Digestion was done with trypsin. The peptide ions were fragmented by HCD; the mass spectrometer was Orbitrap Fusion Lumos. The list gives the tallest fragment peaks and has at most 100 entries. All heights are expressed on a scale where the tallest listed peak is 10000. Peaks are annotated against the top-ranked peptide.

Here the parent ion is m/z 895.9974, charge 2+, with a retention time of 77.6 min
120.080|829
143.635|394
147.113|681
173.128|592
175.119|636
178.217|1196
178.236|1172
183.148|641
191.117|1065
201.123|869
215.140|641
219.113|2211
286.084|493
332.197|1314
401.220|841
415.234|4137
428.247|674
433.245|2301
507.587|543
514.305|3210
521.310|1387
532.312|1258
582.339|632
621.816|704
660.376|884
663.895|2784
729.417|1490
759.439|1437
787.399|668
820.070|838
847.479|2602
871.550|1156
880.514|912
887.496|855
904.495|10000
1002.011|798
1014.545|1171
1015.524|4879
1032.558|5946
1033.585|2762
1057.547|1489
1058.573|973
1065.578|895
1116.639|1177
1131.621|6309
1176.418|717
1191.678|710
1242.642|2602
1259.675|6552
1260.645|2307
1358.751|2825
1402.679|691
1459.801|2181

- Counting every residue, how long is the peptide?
  Residue count: 16.

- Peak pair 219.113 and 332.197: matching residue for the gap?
  Measured gap 113.084 versus residue mass 113.084: a match to leucine or isoleucine (L/I).

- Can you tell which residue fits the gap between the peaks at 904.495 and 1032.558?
  The residue matching the gap of 128.063 is glutamine (Q), residue mass 128.059.

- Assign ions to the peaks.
  147.11: y1 +K; 521.31: y4 +NFI; 847.48: y7 +PTQ; 904.50: y8 +G; 1032.56: y9 +Q; 1131.62: y10 +V; 1259.68: y11 +Q; 1358.75: y12 +V; 1459.80: y13 +T; 219.11: b2 +AF; 332.20: b3 +I; 433.25: b4 +T; 532.31: b5 +V; 660.38: b6 +Q; 759.44: b7 +V; 887.50: b8 +Q; 1014.55: y9-18; 1015.52: y9-17; 1242.64: y11-17; 621.82: y11-17^2; 415.23: b4-18; 514.31: b5-18; 191.12: a2; 173.13: internal-TV-28; 201.12: internal-TV; 215.14: internal-IT; 120.08: Imm-F

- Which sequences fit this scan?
  AFITVQVQGPTQNFIK 0.99

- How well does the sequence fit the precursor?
  By calculation the m/z is 895.9936, which means an error of +4.2 ppm.

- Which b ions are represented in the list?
  b2, b3, b4, b5, b6, b7 and b8.

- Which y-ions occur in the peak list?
  y1, y4, y7, y8, y9, y10, y11, y12 and y13.